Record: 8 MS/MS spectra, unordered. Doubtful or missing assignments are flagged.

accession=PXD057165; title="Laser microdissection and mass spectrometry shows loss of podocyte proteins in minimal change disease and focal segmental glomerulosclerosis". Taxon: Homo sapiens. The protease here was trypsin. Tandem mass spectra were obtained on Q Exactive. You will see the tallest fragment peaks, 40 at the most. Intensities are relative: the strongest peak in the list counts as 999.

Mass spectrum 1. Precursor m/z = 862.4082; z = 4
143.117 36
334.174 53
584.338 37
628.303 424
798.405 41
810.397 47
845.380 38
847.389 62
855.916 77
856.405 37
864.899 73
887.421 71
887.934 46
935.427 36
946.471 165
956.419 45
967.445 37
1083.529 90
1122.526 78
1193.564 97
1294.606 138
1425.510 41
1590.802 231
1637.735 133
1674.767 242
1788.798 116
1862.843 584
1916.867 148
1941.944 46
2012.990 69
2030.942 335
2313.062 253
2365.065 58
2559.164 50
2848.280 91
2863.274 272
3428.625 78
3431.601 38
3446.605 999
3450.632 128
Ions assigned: none
Assignment: no peptide assigned

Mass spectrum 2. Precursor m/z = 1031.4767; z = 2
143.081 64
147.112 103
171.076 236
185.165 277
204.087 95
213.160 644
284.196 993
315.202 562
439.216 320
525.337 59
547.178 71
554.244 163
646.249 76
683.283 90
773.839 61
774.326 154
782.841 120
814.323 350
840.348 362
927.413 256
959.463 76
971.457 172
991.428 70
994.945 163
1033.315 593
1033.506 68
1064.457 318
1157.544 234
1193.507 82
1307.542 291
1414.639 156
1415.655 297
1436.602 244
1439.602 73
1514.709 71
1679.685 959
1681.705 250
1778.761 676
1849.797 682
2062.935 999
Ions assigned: 147.112 -> y1 +K, 439.216 -> y3 +YE, 554.244 -> y4 +D, 683.283 -> y5 +E, 814.323 -> y6 +M, 927.413 -> y7 +L, 1064.457 -> y8 +H, 1193.507 -> y9 +E, 1307.542 -> y10 +N, 1436.602 -> y11 +E, 782.841 -> y12^2 +Q, 1679.685 -> y13 +N[+0.9840], 840.348 -> y13^2, 1778.761 -> y14 +V, 1849.797 -> y15 +A, 213.160 -> b2 +VL, 284.196 -> b3 +A, 773.839 -> y12-H2O^2, 774.326 -> y12-NH3^2, 185.165 -> a2
Assignment: VLAVN[+0.9840]QENEHLMEDYEK
Estimated confidence: 90%
Other candidates: VLAVNQ[+0.9840]ENEHLMEDYEK [5%]
These differ only in where the modification sits.
Matched intensity: 62%

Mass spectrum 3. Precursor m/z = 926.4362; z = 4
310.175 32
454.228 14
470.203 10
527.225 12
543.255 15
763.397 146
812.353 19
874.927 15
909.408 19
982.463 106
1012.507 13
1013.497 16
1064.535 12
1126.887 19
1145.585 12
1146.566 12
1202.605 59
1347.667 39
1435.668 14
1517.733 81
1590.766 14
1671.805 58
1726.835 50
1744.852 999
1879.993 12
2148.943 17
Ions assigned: none
Assignment: no confident match

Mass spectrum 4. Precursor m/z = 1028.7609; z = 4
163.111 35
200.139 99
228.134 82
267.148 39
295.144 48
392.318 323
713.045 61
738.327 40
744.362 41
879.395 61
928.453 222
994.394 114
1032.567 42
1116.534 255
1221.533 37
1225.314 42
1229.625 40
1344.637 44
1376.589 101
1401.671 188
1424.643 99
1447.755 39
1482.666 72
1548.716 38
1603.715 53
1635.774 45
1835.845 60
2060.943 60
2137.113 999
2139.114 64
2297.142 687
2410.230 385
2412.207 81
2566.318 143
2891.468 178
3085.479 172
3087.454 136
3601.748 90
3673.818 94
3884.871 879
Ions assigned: 2137.113 -> y18, 713.045 -> y18^3, 2297.142 -> y19 +C[+57.0215], 2410.230 -> y20 +L, 2566.318 -> y22 +GV, 2891.468 -> y25 +PDL, 3601.748 -> y32, 3884.871 -> y35 +PDA, 228.134 -> b2 +K[+27.9949]A, 1221.533 -> b12, 1603.715 -> b16, 200.139 -> a2
Assignment: K[+27.9949]APDAGGC[+57.0215]LHADPDLGVLC[+57.0215]PTGC[+57.0215]QLQEALLQQERPIR
Estimated confidence: 30%
Other candidates: [+27.9949]-KAPDAGGC[+57.0215]LHADPDLGVLC[+57.0215]PTGC[+57.0215]QLQEALLQQERPIR [5%]; something else [65%]
These differ only in where the modification sits.

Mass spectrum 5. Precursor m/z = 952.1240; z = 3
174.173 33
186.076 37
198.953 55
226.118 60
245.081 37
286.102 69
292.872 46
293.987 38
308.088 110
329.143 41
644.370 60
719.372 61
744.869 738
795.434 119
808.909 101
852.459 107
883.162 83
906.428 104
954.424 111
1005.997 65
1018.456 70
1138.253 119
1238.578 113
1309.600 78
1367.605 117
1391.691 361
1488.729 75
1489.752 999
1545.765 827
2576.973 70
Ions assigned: 795.434 -> y8, 852.459 -> y9 +G, 1391.691 -> y16, 1488.729 -> y17 +P, 744.869 -> y17^2, 1545.765 -> y18 +G, 808.909 -> y19^2 +A, 1238.578 -> b14, 1309.600 -> b15 +A, 226.118 -> internal-PQ
Assignment: GAP[+15.9949]GEKGEGGP[+15.9949]P[+15.9949]GVAGPP[+15.9949]GGSGPAGPP[+15.9949]GPQGVK
Estimated confidence: 30%
Other candidates: something else [70%]

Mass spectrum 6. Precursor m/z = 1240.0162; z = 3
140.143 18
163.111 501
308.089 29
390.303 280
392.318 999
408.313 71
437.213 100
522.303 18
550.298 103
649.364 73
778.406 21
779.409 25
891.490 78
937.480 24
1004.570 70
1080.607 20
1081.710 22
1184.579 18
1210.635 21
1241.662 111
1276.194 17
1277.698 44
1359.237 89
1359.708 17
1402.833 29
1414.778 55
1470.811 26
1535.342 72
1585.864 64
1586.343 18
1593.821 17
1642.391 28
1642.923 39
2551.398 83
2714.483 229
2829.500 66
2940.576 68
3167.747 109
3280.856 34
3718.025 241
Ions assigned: 1081.710 -> y9, 1402.833 -> y12 +SSF, 1080.607 -> y19^2, 2551.398 -> y22 +YVE, 1276.194 -> y22^2, 2714.483 -> y23 +Y, 2940.576 -> y25 +LL, 1470.811 -> y25^2, 1535.342 -> y26^2 +E, 437.213 -> b4, 550.298 -> b5 +L, 649.364 -> b6 +V, 778.406 -> b7 +E, 891.490 -> b8 +L, 1004.570 -> b9 +L, 2829.500 -> b25-H2O, 522.303 -> a5, 3718.025 -> precursor
Assignment: ADIHLVELLYYVEELDSSLISSFPLLKALK[+42.0106]TR
Estimated confidence: 15%
Other candidates: ADIHLVELLYYVEELDSSLISSFPLLK[+42.0106]ALKTR [15%]; something else [70%]
These differ only in where the modification sits.

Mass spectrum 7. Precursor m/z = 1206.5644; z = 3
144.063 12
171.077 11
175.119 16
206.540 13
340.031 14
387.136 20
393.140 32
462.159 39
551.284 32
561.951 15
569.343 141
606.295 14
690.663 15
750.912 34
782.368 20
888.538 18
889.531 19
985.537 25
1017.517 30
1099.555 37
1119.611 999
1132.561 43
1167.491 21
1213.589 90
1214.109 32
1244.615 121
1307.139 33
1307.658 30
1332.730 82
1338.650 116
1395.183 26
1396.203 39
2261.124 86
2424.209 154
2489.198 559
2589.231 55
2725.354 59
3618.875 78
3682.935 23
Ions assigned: 175.119 -> y1 +R, 888.538 -> y7, 750.912 -> y13^2, 1017.517 -> y18^2, 1244.615 -> y22^2, 2589.231 -> y23 +T, 1338.650 -> y24^2 +S, 1395.183 -> y25^2 +L, 393.140 -> b3 +NDY, 2424.209 -> y22-CH4SO, 2725.354 -> y25-CH4SO, 462.159 -> b4-H2O
Assignment: NDYSYWLSTPEPMPM[+15.9949]SMAPITGEN[+0.9840]IRPFISR
Estimated confidence: 40%
Other candidates: something else [60%]

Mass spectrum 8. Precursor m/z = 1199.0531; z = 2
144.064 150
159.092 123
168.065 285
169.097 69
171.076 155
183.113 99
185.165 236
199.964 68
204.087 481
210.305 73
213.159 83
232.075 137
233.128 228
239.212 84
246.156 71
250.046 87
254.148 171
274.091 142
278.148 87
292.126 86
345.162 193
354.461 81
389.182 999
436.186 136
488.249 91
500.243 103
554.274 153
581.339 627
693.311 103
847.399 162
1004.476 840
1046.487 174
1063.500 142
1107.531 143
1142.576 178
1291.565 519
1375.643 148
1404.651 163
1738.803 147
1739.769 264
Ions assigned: 246.156 -> y2 +AR, 1004.476 -> y9, 1291.565 -> y12 +GN[+0.9840]D, 1404.651 -> y13 +I, 1739.769 -> y16 +GYD, 232.075 -> b2 +AC[+57.0215], 345.162 -> b3 +L, 1375.643 -> b13-H2O
Assignment: AC[+57.0215]LISLGYDIGN[+0.9840]DPQGEAEFAR
Estimated confidence: 80%
Other candidates: something else [20%]